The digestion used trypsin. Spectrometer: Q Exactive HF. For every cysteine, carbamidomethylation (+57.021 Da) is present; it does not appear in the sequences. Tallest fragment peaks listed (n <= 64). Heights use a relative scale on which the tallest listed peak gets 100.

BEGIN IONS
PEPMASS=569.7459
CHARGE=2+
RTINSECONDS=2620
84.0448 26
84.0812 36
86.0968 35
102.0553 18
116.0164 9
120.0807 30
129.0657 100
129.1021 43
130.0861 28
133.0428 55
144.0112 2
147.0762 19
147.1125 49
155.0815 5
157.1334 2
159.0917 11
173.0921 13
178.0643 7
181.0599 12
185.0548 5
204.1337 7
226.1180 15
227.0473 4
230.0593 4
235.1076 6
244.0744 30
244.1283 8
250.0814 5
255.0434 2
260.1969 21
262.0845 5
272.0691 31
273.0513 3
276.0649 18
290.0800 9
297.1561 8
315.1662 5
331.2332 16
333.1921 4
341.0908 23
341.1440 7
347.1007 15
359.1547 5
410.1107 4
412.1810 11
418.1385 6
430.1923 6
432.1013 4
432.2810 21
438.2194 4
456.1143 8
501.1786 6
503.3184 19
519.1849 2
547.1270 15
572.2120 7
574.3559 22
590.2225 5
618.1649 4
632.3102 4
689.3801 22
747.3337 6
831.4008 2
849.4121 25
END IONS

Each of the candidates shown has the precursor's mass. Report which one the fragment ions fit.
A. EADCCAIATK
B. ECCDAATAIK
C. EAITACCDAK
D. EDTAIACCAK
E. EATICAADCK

ECCDAATAIK, candidate B. b and y ions with a match: 3 for A, 9 for B, 1 for C, 1 for D and 1 for E.

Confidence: 0.99
Assigned peaks: 133.0428 = Imm-C(cam) | 147.1125 = y1 | 129.1021 = y1-H2O | 84.0812 = Imm-K-NH3 | 86.0968 = Imm-L/I | 272.0691 = b2-H2O | 130.0861 = y1-NH3 | 84.0448 = Imm-E-H2O | 849.4121 = y8 | 689.3801 = y7 | 574.3559 = y6 | 432.2810 = y4 | 260.1969 = y2 | 503.3184 = y5 | 102.0553 = a1 | 331.2332 = y3 | 226.1180 = internal AAT-H2O | 547.1270 = b4-H2O | 347.1007 = internal CDA | 290.0800 = b2 | 244.1283 = internal AAT | 418.1385 = internal CDAA | 315.1662 = internal AATA | 262.0845 = a2 | 359.1547 = internal DAAT | 432.1013 = b3-H2O | 618.1649 = b5-H2O | 831.4008 = y8-H2O